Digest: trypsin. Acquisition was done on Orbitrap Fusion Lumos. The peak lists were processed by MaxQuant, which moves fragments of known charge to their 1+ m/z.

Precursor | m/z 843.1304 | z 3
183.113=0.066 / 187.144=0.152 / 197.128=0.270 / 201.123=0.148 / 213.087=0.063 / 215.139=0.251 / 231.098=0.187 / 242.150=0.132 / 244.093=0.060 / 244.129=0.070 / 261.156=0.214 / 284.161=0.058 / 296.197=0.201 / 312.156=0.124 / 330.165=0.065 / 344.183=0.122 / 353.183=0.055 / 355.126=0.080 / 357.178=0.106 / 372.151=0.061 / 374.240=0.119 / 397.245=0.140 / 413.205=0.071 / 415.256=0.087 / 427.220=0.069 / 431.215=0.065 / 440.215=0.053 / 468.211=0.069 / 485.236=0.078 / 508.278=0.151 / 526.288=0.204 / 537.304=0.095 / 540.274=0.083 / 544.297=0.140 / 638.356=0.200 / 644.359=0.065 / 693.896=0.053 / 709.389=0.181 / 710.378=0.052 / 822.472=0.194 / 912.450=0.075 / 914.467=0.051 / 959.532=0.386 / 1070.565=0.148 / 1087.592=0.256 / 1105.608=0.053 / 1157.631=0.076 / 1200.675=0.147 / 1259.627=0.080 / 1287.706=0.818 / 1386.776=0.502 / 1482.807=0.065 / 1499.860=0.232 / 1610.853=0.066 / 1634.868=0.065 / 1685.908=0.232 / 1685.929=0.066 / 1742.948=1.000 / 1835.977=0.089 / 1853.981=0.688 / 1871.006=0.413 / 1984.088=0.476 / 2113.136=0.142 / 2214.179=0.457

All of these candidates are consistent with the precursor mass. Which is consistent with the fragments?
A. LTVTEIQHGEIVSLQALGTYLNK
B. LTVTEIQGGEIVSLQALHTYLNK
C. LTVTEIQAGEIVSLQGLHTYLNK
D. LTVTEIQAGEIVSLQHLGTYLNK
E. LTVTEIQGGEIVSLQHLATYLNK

Best fit: E
Matched b and y ions: 12 for A, 21 for B, 12 for C, 12 for D and 23 for E.

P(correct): 99%
Identified fragments:
  261.156 y2
  374.240 y3
  537.304 y4
  638.356 y5
  709.389 y6
  822.472 y7
  959.532 y8
  1087.592 y9
  1200.675 y10
  1287.706 y11
  644.359 y11++
  1386.776 y12
  693.896 y12++
  1499.860 y13
  1685.929 y15
  1742.948 y16
  1871.006 y17
  1984.088 y18
  2113.136 y19
  2214.179 y20
  215.139 b2
  415.256 b4
  544.297 b5
  244.129 y2-NH3
  1070.565 y9-NH3
  1853.981 y17-NH3
  197.128 b2-H2O
  296.197 b3-H2O
  397.245 b4-H2O
  526.288 b5-H2O
  187.144 a2
  183.113 internal-TV-H2O
  201.123 internal-TV
  213.087 internal-TE-H2O
  231.098 internal-TE
  242.150 internal-IQ
  244.093 internal-GGE
  312.156 internal-VTE-H2O
  330.165 internal-VTE
  344.183 internal-TEI
  357.178 internal-GGEI
  372.151 internal-QGGE
  431.215 internal-TVTE